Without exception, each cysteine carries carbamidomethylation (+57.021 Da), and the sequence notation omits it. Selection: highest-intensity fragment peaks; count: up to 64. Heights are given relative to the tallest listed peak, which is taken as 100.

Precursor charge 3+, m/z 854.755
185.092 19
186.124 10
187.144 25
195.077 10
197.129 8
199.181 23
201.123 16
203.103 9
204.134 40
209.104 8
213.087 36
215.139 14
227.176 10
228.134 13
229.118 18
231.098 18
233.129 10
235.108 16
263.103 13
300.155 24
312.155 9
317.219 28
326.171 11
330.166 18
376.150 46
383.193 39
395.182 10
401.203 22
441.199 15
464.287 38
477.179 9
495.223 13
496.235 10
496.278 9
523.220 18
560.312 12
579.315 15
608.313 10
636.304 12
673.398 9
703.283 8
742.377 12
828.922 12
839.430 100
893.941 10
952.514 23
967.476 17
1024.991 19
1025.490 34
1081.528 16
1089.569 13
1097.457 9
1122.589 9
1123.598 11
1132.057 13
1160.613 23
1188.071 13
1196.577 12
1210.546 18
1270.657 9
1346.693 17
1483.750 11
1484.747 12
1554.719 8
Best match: AVETIDFMTAHWAHLPYDFLGK
Assignment confidence: 99%
Formula: C121H172N28O32S; Share of listed intensity explained: 77%; Protein: GMP synthase [glutamine-hydrolyzing] (guaA, B6EGZ6); Protein positions: 466-487; Organism: Aliivibrio salmonicida
Assignments:
m/z 186.124: y2-H2O
m/z 187.144: internal TI-CO
m/z 197.129: internal TI-H2O
m/z 201.123: internal VE-CO
m/z 203.103: internal ET-CO
m/z 204.134: y2
m/z 209.104: internal AH
m/z 213.087: internal ET-H2O
m/z 215.139: internal TI
m/z 229.118: internal VE
m/z 231.098: internal ET
m/z 235.108: internal DF-CO
m/z 263.103: internal DF
m/z 300.155: b3
m/z 312.155: internal VET-H2O
m/z 317.219: y3
m/z 330.166: internal VET
m/z 376.150: internal PYD
m/z 383.193: b4-H2O
m/z 395.182: internal AHW
m/z 401.203: b4
m/z 464.287: y4
m/z 496.278: b5-H2O
m/z 523.220: internal PYDF
m/z 579.315: y5
m/z 636.304: internal PYDFL
m/z 742.377: y6
m/z 839.430: y7
m/z 893.941: y15^2
m/z 952.514: y8
m/z 967.476: y16^2
m/z 1024.991: y17^2
m/z 1025.490: y17^2+i
m/z 1081.528: y18^2
m/z 1089.569: y9
m/z 1132.057: y19^2
m/z 1160.613: y10
m/z 1188.071: y20-NH3^2
m/z 1196.577: y20^2
m/z 1346.693: y11
m/z 1483.750: y12
m/z 1484.747: y12+i

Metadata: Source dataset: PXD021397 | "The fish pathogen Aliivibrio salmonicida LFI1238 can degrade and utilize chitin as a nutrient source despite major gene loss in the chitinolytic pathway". Sample from Aliivibrio salmonicida LFI1238. Experimental condition: strain: LFI1238; medium: minimal medium with 1% beta-chitin as sole carbon source; time: mid-exponential phase. Enzyme used for proteolysis: trypsin. Fragment spectra were generated by HCD and measured on Q Exactive.